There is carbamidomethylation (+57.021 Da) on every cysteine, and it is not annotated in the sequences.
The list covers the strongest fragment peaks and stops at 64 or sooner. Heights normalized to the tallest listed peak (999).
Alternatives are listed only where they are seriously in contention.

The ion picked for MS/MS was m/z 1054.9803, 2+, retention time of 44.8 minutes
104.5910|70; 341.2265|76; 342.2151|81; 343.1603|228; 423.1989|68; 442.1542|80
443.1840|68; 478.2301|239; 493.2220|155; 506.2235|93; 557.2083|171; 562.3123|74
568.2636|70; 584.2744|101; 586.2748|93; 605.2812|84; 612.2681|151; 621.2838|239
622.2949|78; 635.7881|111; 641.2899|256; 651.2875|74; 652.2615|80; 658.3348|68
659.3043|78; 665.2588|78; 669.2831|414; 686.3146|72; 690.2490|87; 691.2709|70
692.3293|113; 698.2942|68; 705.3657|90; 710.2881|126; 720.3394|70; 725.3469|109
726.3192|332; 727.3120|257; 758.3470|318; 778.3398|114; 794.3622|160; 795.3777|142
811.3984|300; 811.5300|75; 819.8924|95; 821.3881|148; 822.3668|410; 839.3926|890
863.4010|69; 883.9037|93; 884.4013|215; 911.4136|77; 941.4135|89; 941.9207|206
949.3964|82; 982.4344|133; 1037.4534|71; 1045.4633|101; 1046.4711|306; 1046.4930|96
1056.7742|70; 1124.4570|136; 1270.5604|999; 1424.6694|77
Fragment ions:
y3 +CWK: 493.2220
y4 +Q: 621.2838
y5 +H: 758.3470
y8 +GTE: 1045.4633
y10 +PQ: 1270.5604
y10^2: 635.7881
y11^2 +L: 692.3293
y14^2 +YYG: 883.9037
y15^2 +D: 941.4135
b3 +IND: 343.1603
b4 +Y: 506.2235
b5 +Y: 669.2831
b6 +G: 726.3192
b7 +L: 839.3926
b5-H2O: 651.2875
b5-NH3: 652.2615
b7-H2O: 821.3881
b7-NH3: 822.3668
b9-H2O: 1046.4930
a4: 478.2301
a5: 641.2899
a7: 811.3984
precursor-NH3^2: 1046.4711
Candidate: INDYYGLPQGTEHQCWK
How sure: 0.50
Lower-ranked matches: LNDYYGLPQGTEHQCWK (confidence 0.50)
The I/L forms fit the peaks equally well.
Measured neutral mass: 2107.946 Da

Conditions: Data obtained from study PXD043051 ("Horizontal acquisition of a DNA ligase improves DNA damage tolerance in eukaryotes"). This sample is of Adineta vaga origin. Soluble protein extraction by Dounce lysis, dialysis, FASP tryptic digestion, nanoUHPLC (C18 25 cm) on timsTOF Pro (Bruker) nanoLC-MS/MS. Conditions of this sample: material: whole animal soluble protein extract. Digested with trypsin. The spectra were recorded on timsTOF Pro.